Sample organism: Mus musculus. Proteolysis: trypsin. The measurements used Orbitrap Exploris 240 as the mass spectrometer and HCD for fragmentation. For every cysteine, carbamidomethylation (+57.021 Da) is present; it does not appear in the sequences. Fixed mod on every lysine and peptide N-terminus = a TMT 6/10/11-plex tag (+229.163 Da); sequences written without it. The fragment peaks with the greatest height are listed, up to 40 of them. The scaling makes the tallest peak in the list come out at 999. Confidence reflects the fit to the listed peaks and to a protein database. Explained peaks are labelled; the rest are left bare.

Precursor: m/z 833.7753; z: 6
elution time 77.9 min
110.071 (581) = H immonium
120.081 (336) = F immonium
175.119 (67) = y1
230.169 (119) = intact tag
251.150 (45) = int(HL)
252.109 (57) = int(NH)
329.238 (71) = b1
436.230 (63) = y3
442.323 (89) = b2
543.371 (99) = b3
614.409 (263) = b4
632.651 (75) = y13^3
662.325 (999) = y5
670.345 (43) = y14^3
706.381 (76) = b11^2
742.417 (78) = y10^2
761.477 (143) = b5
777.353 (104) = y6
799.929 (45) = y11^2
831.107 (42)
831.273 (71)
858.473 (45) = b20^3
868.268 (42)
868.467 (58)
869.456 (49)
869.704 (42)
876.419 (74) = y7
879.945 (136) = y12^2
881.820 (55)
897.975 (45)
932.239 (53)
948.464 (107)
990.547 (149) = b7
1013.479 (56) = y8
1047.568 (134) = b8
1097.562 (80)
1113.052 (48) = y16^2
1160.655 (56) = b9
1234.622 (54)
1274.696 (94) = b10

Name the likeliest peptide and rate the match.
VITAFNDGLNHLDSLKGTFASLSELHCDKLHVDPENFR 0.99

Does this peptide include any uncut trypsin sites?
Missed sites: 2, after K16 and K29.